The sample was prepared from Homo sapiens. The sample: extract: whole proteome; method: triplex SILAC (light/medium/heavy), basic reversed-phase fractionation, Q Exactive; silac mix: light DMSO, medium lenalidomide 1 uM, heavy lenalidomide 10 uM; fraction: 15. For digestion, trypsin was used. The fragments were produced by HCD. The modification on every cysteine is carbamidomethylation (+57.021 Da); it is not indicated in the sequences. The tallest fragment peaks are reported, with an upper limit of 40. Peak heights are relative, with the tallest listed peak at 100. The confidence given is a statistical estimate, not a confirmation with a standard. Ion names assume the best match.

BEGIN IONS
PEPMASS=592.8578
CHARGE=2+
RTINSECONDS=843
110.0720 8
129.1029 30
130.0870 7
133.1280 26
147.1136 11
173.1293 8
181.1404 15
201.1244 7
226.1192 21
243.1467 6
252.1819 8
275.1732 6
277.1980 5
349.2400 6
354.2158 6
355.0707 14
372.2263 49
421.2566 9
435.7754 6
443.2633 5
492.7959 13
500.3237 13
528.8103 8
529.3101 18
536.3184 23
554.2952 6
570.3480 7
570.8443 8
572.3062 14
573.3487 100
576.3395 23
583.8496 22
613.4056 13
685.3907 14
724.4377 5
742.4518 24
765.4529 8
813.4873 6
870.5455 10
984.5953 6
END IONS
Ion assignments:
129.1029  y1-H2O
130.0870  y1-NH3
147.1136  y1
173.1293  a2
201.1244  b2
226.1192  internal PQ
243.1467  internal NK
275.1732  y2
354.2158  y3-H2O
372.2263  y3
435.7754  y7(2+)
443.2633  b4
492.7959  y8(2+)
500.3237  y4
536.3184  y9(2+)
554.2952  b5-H2O
572.3062  b5
583.8496  p-H2O(2+)
613.4056  y5
685.3907  b6
724.4377  y6-H2O
742.4518  y6
813.4873  b7
870.5455  y7
984.5953  y8
Interpretation: LSNKELKPQK
Posterior probability: 0.99
Modified residues: none
Intensity explained: 56%
From protein: DNA topoisomerase 2-alpha (TOP2A, P11388)
Protein positions: 1364-1373